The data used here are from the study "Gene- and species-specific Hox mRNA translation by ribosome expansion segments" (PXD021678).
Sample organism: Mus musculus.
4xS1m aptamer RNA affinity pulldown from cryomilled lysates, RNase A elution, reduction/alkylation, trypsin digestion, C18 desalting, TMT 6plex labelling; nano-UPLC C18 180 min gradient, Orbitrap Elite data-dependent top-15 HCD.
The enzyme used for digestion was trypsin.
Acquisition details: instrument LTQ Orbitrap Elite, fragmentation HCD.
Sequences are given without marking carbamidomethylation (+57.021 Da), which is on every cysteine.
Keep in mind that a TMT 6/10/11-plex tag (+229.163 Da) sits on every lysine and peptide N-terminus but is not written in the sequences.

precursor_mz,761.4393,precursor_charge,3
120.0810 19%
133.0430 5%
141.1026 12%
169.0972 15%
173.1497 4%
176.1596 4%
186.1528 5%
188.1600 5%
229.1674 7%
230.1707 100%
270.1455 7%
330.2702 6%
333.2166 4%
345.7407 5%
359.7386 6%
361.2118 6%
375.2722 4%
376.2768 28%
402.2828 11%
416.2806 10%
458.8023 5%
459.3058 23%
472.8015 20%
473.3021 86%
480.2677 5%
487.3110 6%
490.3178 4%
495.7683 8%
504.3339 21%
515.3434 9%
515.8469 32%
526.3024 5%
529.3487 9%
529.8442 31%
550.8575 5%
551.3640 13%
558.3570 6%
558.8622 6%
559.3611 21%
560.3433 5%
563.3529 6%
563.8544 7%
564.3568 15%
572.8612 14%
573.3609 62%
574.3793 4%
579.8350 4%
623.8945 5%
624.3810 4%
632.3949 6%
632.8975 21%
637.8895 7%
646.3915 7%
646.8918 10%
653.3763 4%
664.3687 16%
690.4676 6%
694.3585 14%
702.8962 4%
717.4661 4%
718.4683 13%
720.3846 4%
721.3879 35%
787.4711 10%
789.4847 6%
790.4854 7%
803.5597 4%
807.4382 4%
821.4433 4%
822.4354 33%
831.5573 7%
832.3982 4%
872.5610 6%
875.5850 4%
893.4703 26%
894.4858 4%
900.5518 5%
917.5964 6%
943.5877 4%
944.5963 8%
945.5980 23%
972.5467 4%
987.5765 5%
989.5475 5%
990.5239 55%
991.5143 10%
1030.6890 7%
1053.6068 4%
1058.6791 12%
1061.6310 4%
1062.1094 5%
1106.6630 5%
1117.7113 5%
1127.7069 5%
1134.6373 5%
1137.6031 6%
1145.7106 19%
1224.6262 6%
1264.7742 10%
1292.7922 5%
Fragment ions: y1 at 376.28 | y2 at 504.33 | y3 at 664.37 | y4 at 721.39 | y5 at 822.44 | y6 at 893.47 | y7 at 990.52 | y7++ at 495.77 | y8 at 1137.60 | y9 at 1224.63 | b1 at 361.21 | b2 at 718.47 | b2++ at 359.74 | b3 at 831.56 | b3++ at 416.28 | b4 at 945.60 | b4++ at 473.30 | b5 at 1058.68 | b5++ at 529.84 | b6 at 1145.71 | b6++ at 573.36 | b7 at 1292.79 | b7++ at 646.89 | y2-NH3 at 487.31 | b6-H2O at 1127.71 | b6-H2O++ at 564.36 | b7-H2O++ at 637.89 | a1 at 333.22 | a2 at 690.47 | a3 at 803.56 | a4 at 917.60 | a5 at 1030.69 | a6 at 1117.71 | int. PA-CO at 141.10 | int. PA at 169.10 | int. PAT at 270.15 | immonium F at 120.08 | immonium C(cam) at 133.04 | cleaved tag at 230.17
Best candidate: MKLNISFPATGCQK
Posterior probability: 99%
Calculated monoisotopic mass: 2281.2895 Da; Mass error: +2.9 ppm; Bonds covered: 13 of 13; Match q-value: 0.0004; Observed mass: 2281.296 Da